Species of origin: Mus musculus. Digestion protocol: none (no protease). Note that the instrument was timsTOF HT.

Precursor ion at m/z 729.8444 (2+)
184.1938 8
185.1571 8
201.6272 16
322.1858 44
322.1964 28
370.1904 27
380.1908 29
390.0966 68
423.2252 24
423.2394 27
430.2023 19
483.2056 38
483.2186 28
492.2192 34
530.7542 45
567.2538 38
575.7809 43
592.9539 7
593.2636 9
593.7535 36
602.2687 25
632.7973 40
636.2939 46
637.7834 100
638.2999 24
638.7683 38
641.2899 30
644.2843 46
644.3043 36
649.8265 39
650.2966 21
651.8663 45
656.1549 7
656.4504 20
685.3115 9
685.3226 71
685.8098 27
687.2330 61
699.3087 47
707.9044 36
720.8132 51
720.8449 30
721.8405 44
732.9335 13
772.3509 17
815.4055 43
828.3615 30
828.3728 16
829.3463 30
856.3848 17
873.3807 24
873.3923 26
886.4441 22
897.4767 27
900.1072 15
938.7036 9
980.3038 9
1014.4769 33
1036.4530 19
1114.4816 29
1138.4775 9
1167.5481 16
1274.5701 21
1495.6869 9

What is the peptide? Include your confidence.
AIHTYTQAGSHMAA (99%)

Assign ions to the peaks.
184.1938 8 ?
185.1571 8 ?
201.6272 16 ?
322.1858 44 b3
322.1964 28 ?
370.1904 27 ?
380.1908 29 ?
390.0966 68 ?
423.2252 24 ?
423.2394 27 b4
430.2023 19 ?
483.2056 38 ?
483.2186 28 ?
492.2192 34 ?
530.7542 45 ?
567.2538 38 ?
575.7809 43 ?
592.9539 7 ?
593.2636 9 ?
593.7535 36 ?
602.2687 25 ?
632.7973 40 ?
636.2939 46 ?
637.7834 100 y12++
638.2999 24 ?
638.7683 38 ?
641.2899 30 b12-NH3++
644.2843 46 y7
644.3043 36 ?
649.8265 39 ?
650.2966 21 ?
651.8663 45 ?
656.1549 7 ?
656.4504 20 ?
685.3115 9 ?
685.3226 71 b13++
685.8098 27 y13-NH3++
687.2330 61 ?
699.3087 47 ?
707.9044 36 ?
720.8132 51 ?
720.8449 30 prec-H2O++
721.8405 44 ?
732.9335 13 ?
772.3509 17 y8
815.4055 43 b7
828.3615 30 ?
828.3728 16 ?
829.3463 30 ?
856.3848 17 ?
873.3807 24 ?
873.3923 26 y9
886.4441 22 b8
897.4767 27 ?
900.1072 15 ?
938.7036 9 ?
980.3038 9 ?
1014.4769 33 ?
1036.4530 19 y10
1114.4816 29 ?
1138.4775 9 ?
1167.5481 16 b11
1274.5701 21 y12
1495.6869 9 ?

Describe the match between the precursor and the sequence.
Error +1.4 ppm vs. calculated m/z 729.8434.